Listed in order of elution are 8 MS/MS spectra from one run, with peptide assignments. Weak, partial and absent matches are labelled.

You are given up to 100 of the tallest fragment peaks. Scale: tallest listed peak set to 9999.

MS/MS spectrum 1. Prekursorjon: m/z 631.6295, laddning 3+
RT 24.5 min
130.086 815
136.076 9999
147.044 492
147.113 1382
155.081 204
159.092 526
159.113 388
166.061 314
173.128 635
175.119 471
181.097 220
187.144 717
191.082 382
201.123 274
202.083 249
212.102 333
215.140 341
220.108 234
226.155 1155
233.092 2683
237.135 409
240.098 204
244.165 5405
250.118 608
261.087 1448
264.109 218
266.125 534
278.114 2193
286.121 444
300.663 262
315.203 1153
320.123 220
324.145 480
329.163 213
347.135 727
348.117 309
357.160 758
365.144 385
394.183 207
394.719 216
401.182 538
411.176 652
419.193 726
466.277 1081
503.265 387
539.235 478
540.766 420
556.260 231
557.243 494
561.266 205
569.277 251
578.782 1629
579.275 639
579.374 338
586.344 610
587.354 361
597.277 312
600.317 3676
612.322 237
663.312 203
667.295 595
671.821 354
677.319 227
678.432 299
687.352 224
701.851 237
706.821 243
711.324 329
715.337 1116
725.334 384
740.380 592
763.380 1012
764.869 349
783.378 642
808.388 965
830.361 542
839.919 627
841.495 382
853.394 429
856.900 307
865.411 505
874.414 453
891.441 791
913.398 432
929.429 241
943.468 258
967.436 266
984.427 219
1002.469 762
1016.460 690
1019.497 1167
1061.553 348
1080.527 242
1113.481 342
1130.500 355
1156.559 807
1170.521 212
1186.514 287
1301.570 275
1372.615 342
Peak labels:
147.113,y1
244.165,y2
315.203,y3
503.265,y5
600.317,y6
300.663,y6 2+
763.380,y7
891.441,y8
1019.497,y9
1156.559,y10
578.782,y10 2+
671.821,y11 2+
715.337,y12 2+
764.869,y13 2+
808.388,y14 2+
865.411,y15 2+
278.114,b2
365.144,b3
1130.500,b9
130.086,y1-NH3
226.155,y2-H2O
874.414,y8-NH3
1002.469,y9-NH3
663.312,y11-NH3 2+
706.821,y12-NH3 2+
856.900,y15-NH3 2+
261.087,b2-NH3
347.135,b3-H2O
348.117,b3-NH3
984.427,b8-H2O
1113.481,b9-NH3
557.243,b9-NH3 2+
1372.615,b11-H2O
250.118,a2
155.081,PG internal
202.083,NS internal
266.125,HQ internal
286.121,PGM internal
324.145,WH internal
357.160,PGMA internal
394.183,HQQ internal
411.176,SWH internal
539.235,SWHQ internal
136.076,immonium Y
159.092,immonium W
Peptide candidates:
  YNSVSWHQQYPGMAPK (moderate, 75%)

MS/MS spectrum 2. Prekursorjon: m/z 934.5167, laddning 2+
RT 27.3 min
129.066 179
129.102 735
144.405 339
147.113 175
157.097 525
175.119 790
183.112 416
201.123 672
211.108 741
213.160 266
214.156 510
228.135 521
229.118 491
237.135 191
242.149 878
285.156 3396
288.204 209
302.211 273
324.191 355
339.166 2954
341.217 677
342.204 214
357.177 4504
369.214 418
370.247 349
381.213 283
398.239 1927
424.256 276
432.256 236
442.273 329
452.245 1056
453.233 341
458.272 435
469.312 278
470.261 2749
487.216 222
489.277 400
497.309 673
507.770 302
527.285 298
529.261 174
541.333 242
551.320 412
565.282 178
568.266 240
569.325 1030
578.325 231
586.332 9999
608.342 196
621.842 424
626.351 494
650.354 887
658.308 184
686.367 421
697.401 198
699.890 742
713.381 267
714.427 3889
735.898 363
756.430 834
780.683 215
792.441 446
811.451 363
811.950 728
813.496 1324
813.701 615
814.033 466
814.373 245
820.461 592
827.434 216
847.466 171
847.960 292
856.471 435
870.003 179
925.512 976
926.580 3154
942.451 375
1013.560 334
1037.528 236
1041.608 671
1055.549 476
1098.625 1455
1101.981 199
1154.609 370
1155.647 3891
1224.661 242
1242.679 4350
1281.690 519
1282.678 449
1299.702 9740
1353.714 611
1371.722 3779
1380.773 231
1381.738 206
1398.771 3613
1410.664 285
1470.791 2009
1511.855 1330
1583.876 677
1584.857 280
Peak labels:
175.119,y1
288.204,y2
432.256,y4
489.277,y5
586.332,y6
714.427,y7
813.496,y8
926.580,y9
1041.608,y10
1098.625,y11
1155.647,y12
578.325,y12 2+
1242.679,y13
621.842,y13 2+
1299.702,y14
650.354,y14 2+
1398.771,y15
699.890,y15 2+
1511.855,y16
756.430,y16 2+
820.461,y17 2+
870.003,y18 2+
229.118,b2
357.177,b3
470.261,b4
569.325,b5
626.351,b6
713.381,b7
827.434,b9
942.451,b10
1055.549,b11
1154.609,b12
847.466,b18 2+
697.401,y7-NH3
1224.661,y13-H2O
1281.690,y14-H2O
1380.773,y15-H2O
1381.738,y15-NH3
811.451,y17-H2O 2+
811.950,y17-NH3 2+
211.108,b2-H2O
339.166,b3-H2O
452.245,b4-H2O
453.233,b4-NH3
551.320,b5-H2O
608.342,b6-H2O
1037.528,b11-H2O
201.123,a2
541.333,a5
925.512,parent-H2O 2+
129.102,VG-CO internal
157.097,VG internal
213.160,LV internal
214.156,QL-CO internal
228.135,VQ internal
242.149,QL internal
341.217,VQL internal
398.239,QLVG internal
847.960,b18 2+ iso1
Peptide candidates:
  EVQLVGSGGDLVKPGGSLR (moderate, 75%)

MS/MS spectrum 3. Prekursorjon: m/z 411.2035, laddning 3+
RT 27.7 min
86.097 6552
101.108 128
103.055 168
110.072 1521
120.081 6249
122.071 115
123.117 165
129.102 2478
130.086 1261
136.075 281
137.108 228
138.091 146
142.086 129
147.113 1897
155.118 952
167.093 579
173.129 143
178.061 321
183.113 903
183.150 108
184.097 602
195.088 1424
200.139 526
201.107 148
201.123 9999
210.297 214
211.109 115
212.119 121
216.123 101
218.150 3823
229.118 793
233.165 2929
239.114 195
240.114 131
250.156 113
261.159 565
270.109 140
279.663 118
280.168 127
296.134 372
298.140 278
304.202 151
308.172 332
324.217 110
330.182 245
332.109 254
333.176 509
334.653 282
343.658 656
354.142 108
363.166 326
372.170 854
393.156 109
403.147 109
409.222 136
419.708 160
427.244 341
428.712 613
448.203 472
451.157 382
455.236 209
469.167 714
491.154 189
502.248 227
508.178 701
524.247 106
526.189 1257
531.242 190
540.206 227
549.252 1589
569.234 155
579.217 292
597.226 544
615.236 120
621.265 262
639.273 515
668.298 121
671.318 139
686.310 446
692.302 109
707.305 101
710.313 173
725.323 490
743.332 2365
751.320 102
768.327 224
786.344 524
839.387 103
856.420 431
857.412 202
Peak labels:
147.113,y1
218.150,y2
333.176,y3
167.093,y3 2+
448.203,y4
549.252,y5
686.310,y6
343.658,y6 2+
743.332,y7
372.170,y7 2+
856.420,y8
428.712,y8 2+
502.248,y9 2+
229.118,b2
129.102,y1-H2O
130.086,y1-NH3
200.139,y2-H2O
531.242,y5-H2O
668.298,y6-H2O
334.653,y6-H2O 2+
725.323,y7-H2O
363.166,y7-H2O 2+
839.387,y8-NH3
419.708,y8-H2O 2+
211.109,b2-H2O
201.123,a2
195.088,GH internal
233.165,LF-CO internal
239.114,HT internal
261.159,LF internal
296.134,GHT internal
308.172,LGH internal
332.109,TDD internal
354.142,HTD internal
403.147,TDDA internal
409.222,LGHT internal
469.167,HTDD internal
86.097,immonium L/I
101.108,immonium K
110.072,immonium H
120.081,immonium F
Peptide candidates:
  N(deam)LFLGHTDDAK (very high, 98%)

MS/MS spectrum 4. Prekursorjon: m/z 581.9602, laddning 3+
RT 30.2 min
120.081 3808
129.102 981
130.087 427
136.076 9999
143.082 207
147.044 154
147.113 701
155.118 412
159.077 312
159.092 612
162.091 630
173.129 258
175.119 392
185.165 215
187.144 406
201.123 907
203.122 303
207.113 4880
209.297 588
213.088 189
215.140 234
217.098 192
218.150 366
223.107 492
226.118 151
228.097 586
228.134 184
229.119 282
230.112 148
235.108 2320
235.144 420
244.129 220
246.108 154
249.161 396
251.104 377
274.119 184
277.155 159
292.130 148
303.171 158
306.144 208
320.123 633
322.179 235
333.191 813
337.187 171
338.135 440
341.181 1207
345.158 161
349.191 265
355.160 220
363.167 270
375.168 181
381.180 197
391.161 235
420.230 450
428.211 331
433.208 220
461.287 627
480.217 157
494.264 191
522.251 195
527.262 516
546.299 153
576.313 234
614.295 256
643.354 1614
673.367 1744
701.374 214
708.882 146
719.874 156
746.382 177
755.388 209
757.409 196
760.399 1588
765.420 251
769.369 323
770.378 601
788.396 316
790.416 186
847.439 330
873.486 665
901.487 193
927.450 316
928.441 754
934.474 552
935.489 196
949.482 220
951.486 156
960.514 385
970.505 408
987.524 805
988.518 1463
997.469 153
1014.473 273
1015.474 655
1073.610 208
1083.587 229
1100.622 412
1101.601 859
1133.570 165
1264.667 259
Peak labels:
147.113,y1
333.191,y2
461.287,y3
576.313,y4
673.367,y5
337.187,y5 2+
760.399,y6
873.486,y7
988.518,y8
1101.601,y9
1264.667,y10
719.874,y12 2+
755.388,y13 2+
235.108,b2
306.144,b3
480.217,b5
129.102,y1-H2O
130.087,y1-NH3
970.505,y8-H2O
1083.587,y9-H2O
746.382,y13-H2O 2+
217.098,b2-H2O
375.168,b4-H2O
207.113,a2
143.082,AA internal
159.077,AS internal
173.129,LS-CO internal
201.123,LS internal
213.088,PD internal
223.107,SY-CO internal
228.097,ASS-H2O internal
229.119,LS(fo) internal
230.112,AAS internal
244.129,DK internal
246.108,ASS internal
249.161,YL-CO internal
251.104,SY internal
277.155,YL internal
320.123,SSY-H2O internal
338.135,SSY internal
341.181,PDK internal
428.211,SPDK internal
527.262,PDKW internal
136.076,immonium Y
159.092,immonium W
Peptide candidates:
  YAASSYLS(fo)LSPDKWK (moderate, 80%)
  YAASSYLSLS(fo)PDKWK (very low, 10%)
Localization is not certain.

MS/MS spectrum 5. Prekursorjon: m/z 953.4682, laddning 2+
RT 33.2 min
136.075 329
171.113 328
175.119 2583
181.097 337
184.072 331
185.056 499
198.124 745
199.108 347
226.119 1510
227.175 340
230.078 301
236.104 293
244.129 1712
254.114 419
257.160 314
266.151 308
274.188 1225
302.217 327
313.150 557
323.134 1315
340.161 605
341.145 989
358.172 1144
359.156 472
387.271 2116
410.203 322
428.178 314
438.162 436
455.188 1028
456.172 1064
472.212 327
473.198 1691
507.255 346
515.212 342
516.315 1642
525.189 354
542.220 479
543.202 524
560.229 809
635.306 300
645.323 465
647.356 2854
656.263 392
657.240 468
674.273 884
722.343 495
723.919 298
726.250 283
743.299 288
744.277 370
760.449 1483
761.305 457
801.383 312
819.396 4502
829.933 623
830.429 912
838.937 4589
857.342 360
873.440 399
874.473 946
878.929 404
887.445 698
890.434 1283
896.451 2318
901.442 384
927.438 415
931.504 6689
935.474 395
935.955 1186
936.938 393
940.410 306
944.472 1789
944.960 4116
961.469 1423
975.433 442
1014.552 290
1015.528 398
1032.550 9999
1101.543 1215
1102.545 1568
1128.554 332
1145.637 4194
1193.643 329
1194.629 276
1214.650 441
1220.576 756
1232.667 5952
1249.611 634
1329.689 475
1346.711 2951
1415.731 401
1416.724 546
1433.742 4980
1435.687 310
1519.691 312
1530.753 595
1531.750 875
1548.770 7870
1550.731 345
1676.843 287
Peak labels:
175.119,y1
274.188,y2
387.271,y3
516.315,y4
647.356,y5
931.504,y8
1032.550,y9
1145.637,y10
1232.667,y11
1346.711,y12
1433.742,y13
1548.770,y14
838.937,y15 2+
896.451,y16 2+
230.078,b2
358.172,b3
473.198,b4
560.229,b5
674.273,b6
761.305,b7
975.433,b9
257.160,y2-NH3
1015.528,y9-NH3
1214.650,y11-H2O
1329.689,y12-NH3
1415.731,y13-H2O
1416.724,y13-NH3
1530.753,y14-H2O
1531.750,y14-NH3
829.933,y15-H2O 2+
830.429,y15-NH3 2+
887.445,y16-H2O 2+
340.161,b3-H2O
341.145,b3-NH3
455.188,b4-H2O
456.172,b4-NH3
542.220,b5-H2O
543.202,b5-NH3
656.263,b6-H2O
743.299,b7-H2O
744.277,b7-NH3
944.472,parent-H2O 2+
944.960,parent-NH3 2+
244.129,N(deam)K internal
359.156,N(deam)KD internal
Peptide candidates:
  NN(deam)KDSNSLTGNIMEIVR (very high, 98%)

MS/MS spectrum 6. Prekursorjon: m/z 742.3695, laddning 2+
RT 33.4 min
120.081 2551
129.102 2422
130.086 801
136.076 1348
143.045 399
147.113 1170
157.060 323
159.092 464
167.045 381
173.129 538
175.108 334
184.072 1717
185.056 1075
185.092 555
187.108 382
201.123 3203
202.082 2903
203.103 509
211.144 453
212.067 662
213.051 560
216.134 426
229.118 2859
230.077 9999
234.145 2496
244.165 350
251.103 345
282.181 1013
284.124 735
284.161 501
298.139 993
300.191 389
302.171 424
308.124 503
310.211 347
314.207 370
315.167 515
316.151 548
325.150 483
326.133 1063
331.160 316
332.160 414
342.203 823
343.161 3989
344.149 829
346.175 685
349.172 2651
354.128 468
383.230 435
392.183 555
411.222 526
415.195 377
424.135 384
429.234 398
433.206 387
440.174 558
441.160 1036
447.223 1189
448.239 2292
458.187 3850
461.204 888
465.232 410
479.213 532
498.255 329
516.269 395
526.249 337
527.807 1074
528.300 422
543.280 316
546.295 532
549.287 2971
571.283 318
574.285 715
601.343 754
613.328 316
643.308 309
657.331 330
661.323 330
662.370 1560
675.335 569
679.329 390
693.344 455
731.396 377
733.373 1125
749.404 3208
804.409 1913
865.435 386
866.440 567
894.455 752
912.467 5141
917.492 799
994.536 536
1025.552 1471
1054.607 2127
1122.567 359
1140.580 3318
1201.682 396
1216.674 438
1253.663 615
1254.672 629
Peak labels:
147.113,y1
234.145,y2
349.172,y3
448.239,y4
549.287,y5
662.370,y6
749.404,y7
912.467,y8
1025.552,y9
1140.580,y10
1253.663,y11
230.077,b2
343.161,b3
458.187,b4
129.102,y1-H2O
130.086,y1-NH3
216.134,y2-H2O
331.160,y3-H2O
731.396,y7-H2O
894.455,y8-H2O
1122.567,y10-H2O
212.067,b2-H2O
213.051,b2-NH3
325.150,b3-H2O
326.133,b3-NH3
440.174,b4-H2O
441.160,b4-NH3
202.082,a2
315.167,a3
173.129,SL-CO internal
201.123,SL internal
229.118,DI internal
251.103,YS internal
284.161,SLT-H2O internal
298.139,TVD-H2O internal
302.171,SLT internal
314.207,LTV internal
316.151,TVD internal
342.203,IDI internal
392.183,DIY internal
429.234,LTVD internal
465.232,YSLT internal
479.213,DIYS internal
136.076,immonium Y
1254.672,y11 iso1
Peptide candidates:
  NDIDIYSLTVDSK isolated at M+1 (very high, 99%)

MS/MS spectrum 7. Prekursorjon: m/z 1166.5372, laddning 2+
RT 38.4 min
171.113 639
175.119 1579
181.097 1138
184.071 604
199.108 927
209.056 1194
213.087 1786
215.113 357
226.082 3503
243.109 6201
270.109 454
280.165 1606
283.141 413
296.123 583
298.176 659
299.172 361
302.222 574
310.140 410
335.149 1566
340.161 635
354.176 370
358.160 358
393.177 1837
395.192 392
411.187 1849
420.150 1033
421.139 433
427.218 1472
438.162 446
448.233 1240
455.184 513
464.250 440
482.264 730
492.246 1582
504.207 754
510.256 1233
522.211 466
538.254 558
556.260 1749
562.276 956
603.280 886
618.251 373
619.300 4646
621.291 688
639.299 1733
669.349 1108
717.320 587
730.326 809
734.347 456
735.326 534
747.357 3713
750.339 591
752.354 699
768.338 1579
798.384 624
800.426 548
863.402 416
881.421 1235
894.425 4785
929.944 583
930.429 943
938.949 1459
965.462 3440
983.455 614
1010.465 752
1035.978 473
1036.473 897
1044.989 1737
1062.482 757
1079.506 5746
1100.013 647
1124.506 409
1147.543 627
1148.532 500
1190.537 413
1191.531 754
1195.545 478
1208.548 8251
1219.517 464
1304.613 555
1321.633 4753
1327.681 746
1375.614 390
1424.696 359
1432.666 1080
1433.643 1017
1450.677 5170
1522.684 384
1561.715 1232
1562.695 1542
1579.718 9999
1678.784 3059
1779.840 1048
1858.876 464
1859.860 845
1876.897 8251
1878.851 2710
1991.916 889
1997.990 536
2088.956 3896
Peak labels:
175.119,y1
335.149,y2
448.233,y3
562.276,y4
619.300,y5
747.357,y6
894.425,y7
965.462,y8
1079.506,y9
1208.548,y10
1321.633,y11
1450.677,y12
1579.718,y13
1678.784,y14
1779.840,y15
1876.897,y16
938.949,y16 2+
1991.916,y17
2088.956,y18
1044.989,y18 2+
243.109,b2
340.161,b3
455.184,b4
752.354,b7
730.326,y6-NH3
1062.482,y9-NH3
1190.537,y10-H2O
1191.531,y10-NH3
1304.613,y11-NH3
1432.666,y12-H2O
1433.643,y12-NH3
1561.715,y13-H2O
1562.695,y13-NH3
881.421,y15-H2O 2+
1858.876,y16-H2O
1859.860,y16-NH3
929.944,y16-H2O 2+
930.429,y16-NH3 2+
1035.978,y18-H2O 2+
1036.473,y18-NH3 2+
1100.013,y19-H2O 2+
226.082,b2-NH3
438.162,b4-NH3
734.347,b7-H2O
735.326,b7-NH3
215.113,a2
171.113,PT-CO internal
181.097,PT-H2O internal
199.108,PT internal
213.087,PD internal
280.165,PTV-H2O internal
298.176,PTV internal
310.140,PDP internal
358.160,VEE internal
411.187,PDPT internal
427.218,PTVE internal
510.256,PDPTV internal
556.260,PTVEE internal
639.299,PDPTVE internal
669.349,PTVEEI internal
Peptide candidates:
  NQPDPTVEEIENAFQGNLC(cam)R isolated at M+1 (very high, 99%)

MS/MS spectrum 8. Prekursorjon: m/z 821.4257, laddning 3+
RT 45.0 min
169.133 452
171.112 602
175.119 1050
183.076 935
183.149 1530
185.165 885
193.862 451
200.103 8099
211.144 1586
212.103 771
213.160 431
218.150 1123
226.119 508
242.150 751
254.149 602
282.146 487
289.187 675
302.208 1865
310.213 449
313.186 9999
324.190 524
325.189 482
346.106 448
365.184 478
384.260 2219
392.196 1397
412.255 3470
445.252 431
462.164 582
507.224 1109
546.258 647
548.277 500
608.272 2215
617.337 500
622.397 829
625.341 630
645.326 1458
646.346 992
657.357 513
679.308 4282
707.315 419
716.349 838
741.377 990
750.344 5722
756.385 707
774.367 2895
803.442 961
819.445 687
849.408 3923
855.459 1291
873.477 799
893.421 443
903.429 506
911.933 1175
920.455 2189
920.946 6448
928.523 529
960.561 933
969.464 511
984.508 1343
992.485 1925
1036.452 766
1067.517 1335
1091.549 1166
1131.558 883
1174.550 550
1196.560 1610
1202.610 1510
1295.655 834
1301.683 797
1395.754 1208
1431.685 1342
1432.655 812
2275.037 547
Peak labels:
218.150,y2
289.187,y3
392.196,y4
507.224,y5
608.272,y6
679.308,y7
750.344,y8
849.408,y9
920.455,y10
1067.517,y11
1196.560,y12
920.946,y18 2+
200.103,b2
313.186,b3
412.255,b4
622.397,b6
1395.754,b13
903.429,y10-NH3
911.933,y18-H2O 2+
183.076,b2-NH3
384.260,a4
171.112,AV internal
183.149,PL-CO internal
185.165,LV-CO internal
211.144,PL internal
213.160,LV internal
242.150,QL internal
282.146,PPS internal
310.213,LVP internal
546.258,PPSTY internal
645.326,PPSTYV internal
Peptide candidates:
  AQLVPLPPSTYVEFAVAATDCAAK (very high, 99%)

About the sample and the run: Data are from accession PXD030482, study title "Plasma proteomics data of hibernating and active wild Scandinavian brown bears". Sample: Ursus arctos arctos. Plasma proteomics of wild subadult Scandinavian brown bears sampled during hibernation (winter) and in the active state (summer). Paired winter and summer samples from the same bears allow identification of proteins linked to hibernation physiology. EDTA plasma denatured with deoxycholate, reduced, alkylated, 50K MWCO filtration, permeate trypsin digested, StageTip desalted; nanoLC (C18, 60 min gradient) Q Exactive HF, data-dependent top-20 HCD, positive mode. The sample: material: blood plasma (EDTA); extract: 50K MWCO filter permeate. enzyme=trypsin. Measured on Q Exactive HF (HCD).